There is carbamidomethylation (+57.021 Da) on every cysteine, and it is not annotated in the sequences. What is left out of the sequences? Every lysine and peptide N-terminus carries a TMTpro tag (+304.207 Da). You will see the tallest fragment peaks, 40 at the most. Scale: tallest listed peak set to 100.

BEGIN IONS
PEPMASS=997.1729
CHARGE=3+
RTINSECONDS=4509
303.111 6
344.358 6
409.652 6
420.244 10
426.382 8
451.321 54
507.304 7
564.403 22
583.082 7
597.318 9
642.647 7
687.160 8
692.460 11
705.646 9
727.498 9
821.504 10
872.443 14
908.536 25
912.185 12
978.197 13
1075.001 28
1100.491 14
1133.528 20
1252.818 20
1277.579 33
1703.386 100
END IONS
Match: YEFGACTGSLASLEQYSEQLK
Match confidence: 0.90
Elemental formula: C120[13C]14H207N27[15N]4O43S
Calculated mass: 2988.5036 Da
Error: -2.2 ppm
Bond coverage: 9 of 20
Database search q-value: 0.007
Precursor neutral mass: 2988.497 Da
Identified fragments:
y1	451.321
b9	1277.579
y5	908.536
y2	564.403
b7	1133.528
b5	872.443
y3	692.460
y4	821.504
b2	597.318

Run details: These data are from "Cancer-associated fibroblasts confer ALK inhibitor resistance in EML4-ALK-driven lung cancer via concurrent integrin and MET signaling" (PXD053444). The sample was sourced from Homo sapiens. Sample details: run type: fraction series; extract: whole proteome (no phospho-enrichment); tmt channels: vehicle (DMSO) or ALK inhibitor (AL1), monoculture or coculture with fibroblasts, 4 replicates each; fraction: 14. Proteolysis was carried out with trypsin. Measured on Q Exactive.